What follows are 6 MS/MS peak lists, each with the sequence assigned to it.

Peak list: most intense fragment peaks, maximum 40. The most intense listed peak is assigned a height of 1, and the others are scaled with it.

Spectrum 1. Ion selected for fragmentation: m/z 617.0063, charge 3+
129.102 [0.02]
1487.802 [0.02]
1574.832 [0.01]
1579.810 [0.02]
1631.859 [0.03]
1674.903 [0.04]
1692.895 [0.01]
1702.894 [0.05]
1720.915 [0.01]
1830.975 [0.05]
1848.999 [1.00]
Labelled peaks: [(129.102, "y1-H2O"), (1487.802, "b15"), (1574.832, "b16"), (1579.810, "y17"), (1631.859, "b17"), (1674.903, "a18"), (1692.895, "y18"), (1702.894, "b18"), (1848.999, "p")]
First choice: RLPSRPPLPGSGGSQSGAK
Conf.: highly likely
Modified residues: none; Chemical formula: C78H133N27O25; Residues the ladder does not order: P3-Q15

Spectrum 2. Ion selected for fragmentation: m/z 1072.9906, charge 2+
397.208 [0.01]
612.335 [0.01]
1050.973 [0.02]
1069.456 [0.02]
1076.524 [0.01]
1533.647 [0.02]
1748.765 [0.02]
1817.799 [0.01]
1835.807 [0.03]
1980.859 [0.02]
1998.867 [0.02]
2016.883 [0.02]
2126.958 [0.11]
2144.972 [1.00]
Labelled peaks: [(397.208, "y3"), (612.335, "y5"), (1069.456, "b10"), (1076.524, "y9"), (1533.647, "b14"), (1748.765, "b16"), (1817.799, "b17-H2O"), (1835.807, "b17"), (1980.859, "b18-H2O"), (1998.867, "b18"), (2144.972, "p")]
First choice: TSSTSYNRGDSTFESKSYK
Conf.: highly likely
Modified residues: none; Chemical formula: C90H137N25O36; Residues the ladder does not order: T1-D10, S11-E14, S15-K16

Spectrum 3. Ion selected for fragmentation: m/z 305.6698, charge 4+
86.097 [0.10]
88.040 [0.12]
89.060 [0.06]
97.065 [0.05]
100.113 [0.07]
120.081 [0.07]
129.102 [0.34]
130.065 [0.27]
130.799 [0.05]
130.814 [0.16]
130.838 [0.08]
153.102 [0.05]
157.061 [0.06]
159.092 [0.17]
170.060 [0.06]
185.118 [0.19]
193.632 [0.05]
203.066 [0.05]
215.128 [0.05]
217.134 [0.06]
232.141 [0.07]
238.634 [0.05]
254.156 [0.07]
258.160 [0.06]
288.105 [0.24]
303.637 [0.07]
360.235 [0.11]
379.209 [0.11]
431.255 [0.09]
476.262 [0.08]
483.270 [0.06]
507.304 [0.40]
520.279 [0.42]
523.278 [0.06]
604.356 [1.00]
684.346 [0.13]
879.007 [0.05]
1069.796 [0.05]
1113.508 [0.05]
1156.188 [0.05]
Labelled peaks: [(88.040, "imm D"), (120.081, "imm F"), (129.102, "y1-H2O"), (159.092, "imm W"), (254.156, "y4++"), (360.235, "y3"), (483.270, "b4-H2O"), (507.304, "y4"), (604.356, "y5")]
First choice: KVWSDPFGRK
Conf.: highly likely
Modified residues: none; Chemical formula: C57H86N16O14; Residues the ladder does not order: K1-D5, G8-K10

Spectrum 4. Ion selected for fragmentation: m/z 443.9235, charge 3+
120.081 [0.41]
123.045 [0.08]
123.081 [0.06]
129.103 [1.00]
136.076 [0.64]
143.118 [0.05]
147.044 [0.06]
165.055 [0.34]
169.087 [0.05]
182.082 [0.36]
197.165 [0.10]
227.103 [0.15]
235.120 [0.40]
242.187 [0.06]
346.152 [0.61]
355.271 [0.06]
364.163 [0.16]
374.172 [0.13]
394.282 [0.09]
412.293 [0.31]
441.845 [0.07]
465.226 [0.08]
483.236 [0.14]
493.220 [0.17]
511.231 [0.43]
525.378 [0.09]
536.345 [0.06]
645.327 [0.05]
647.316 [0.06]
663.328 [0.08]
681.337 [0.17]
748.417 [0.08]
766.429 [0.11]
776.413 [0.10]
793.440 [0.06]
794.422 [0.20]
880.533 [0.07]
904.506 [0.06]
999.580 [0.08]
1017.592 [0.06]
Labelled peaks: [(120.081, "imm F"), (136.076, "imm Y"), (182.082, "y1"), (227.103, "PE internal"), (235.120, "b2"), (242.187, "IK internal"), (346.152, "b3-H2O"), (355.271, "IKI internal"), (364.163, "b3"), (374.172, "PEF internal"), (412.293, "IGIK internal"), (483.236, "a4"), (493.220, "b4-H2O"), (511.231, "b4"), (536.345, "y4"), (663.328, "b6-H2O"), (681.337, "b6"), (766.429, "a7"), (776.413, "b7-H2O"), (794.422, "b7"), (904.506, "b8-H2O"), (1017.592, "b9-H2O")]
First choice: HPEFIGIKIIY
Conf.: almost certain
Modified residues: none; Chemical formula: C66H100N14O15; Residues the ladder does not order: H1-P2, I5-G6, K8-I10

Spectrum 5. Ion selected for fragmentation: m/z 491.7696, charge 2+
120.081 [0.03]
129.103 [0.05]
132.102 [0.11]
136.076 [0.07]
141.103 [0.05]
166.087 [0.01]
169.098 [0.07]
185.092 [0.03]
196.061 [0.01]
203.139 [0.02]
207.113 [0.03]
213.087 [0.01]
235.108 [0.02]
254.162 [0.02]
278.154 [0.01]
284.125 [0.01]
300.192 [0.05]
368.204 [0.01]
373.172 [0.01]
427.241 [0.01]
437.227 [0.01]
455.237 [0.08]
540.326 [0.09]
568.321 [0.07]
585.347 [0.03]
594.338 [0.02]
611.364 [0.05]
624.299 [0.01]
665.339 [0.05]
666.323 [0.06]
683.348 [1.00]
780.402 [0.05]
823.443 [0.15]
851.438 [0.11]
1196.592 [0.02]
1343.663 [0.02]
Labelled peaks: [(132.102, "y1"), (141.103, "PA-CO internal"), (169.098, "PA internal"), (185.092, "DP-CO internal"), (203.139, "y2"), (213.087, "DP internal"), (254.162, "b2"), (284.125, "DPA internal"), (300.192, "y3"), (368.204, "b3"), (427.241, "a4"), (437.227, "b4-H2O"), (455.237, "b4"), (540.326, "a5"), (568.321, "b5"), (624.299, "PNSIDP internal"), (665.339, "b6-H2O"), (666.323, "b6-NH3"), (683.348, "b6"), (780.402, "b7"), (823.443, "a8"), (851.438, "b8")]
First choice: RPNSIDPAL
Conf.: almost certain
Modified residues: none; Chemical formula: C42H71N13O14; Residues the ladder does not order: R1-P2

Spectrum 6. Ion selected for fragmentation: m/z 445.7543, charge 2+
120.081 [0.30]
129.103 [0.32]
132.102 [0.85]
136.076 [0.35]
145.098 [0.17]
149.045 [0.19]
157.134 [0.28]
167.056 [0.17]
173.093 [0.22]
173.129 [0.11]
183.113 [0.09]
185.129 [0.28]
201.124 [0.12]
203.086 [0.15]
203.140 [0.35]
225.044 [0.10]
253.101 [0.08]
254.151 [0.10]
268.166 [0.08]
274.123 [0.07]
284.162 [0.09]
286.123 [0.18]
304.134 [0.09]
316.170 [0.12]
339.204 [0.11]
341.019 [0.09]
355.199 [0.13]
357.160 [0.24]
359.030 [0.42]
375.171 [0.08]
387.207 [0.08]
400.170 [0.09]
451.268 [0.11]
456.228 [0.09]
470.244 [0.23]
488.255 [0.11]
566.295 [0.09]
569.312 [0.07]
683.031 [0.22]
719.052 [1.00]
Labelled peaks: [(132.102, "y1"), (157.134, "a2"), (185.129, "b2"), (203.140, "y2"), (274.123, "AMA internal"), (286.123, "MAT-H2O internal"), (304.134, "MAT internal"), (316.170, "b3"), (375.171, "AMAT internal"), (387.207, "b4"), (470.244, "b5-H2O"), (488.255, "b5"), (569.312, "b6-H2O")]
First choice: IAMATVTAL
Conf.: highly likely
Modified residues: none; Chemical formula: C39H71N9O12S; Residues the ladder does not order: I1-A2, V6-T7

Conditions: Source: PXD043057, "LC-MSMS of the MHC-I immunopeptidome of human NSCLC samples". The sample was taken from Homo sapiens. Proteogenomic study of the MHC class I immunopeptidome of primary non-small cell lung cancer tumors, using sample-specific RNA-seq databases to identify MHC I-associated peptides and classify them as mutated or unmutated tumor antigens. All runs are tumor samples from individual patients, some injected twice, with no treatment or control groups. Peptides analyzed as is, no protease digest. The peptides were measured on orbitrap.